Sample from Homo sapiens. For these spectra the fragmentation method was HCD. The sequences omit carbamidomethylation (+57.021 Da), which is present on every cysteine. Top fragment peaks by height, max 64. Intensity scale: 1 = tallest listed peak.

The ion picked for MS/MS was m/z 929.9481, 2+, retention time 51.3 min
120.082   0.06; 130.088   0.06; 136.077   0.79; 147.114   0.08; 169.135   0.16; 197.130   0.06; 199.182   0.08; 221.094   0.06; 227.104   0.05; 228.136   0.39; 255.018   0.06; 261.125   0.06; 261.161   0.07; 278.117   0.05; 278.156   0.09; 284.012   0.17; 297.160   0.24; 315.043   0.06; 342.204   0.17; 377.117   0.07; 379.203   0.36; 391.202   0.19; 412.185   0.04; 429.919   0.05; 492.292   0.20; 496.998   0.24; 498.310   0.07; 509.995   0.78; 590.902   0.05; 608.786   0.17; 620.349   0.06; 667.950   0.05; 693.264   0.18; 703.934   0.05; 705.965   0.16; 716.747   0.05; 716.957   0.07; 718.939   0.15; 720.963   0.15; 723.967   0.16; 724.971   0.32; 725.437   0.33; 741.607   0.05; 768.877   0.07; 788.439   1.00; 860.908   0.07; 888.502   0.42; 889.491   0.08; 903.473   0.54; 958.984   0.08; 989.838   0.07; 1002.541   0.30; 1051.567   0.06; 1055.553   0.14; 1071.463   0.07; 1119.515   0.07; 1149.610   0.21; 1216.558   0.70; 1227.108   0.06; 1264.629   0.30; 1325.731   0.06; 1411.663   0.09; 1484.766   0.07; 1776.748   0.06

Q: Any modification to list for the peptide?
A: Yes, it bears oxidation on M5.

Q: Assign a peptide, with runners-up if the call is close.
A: YGLNM(ox)DFVDPAQITMK
Estimated confidence: secure, 99%
Other candidates: none close

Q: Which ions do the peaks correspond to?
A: 120.082 -> immonium F, 130.088 -> y1-17, 136.077 -> immonium Y, 147.114 -> y1, 221.094 -> b2, 261.125 -> y2-17, 278.156 -> y2, 297.160 -> internal-PAQ, 377.117 -> internal-NM(ox)D, 379.203 -> y3, 412.185 -> internal-DPAQ, 492.292 -> y4, 620.349 -> y5, 693.264 -> b6-17, 788.439 -> y7, 903.473 -> y8, 1002.541 -> y9, 1071.463 -> b9, 1149.610 -> y10, 1264.629 -> y11, 1411.663 -> y12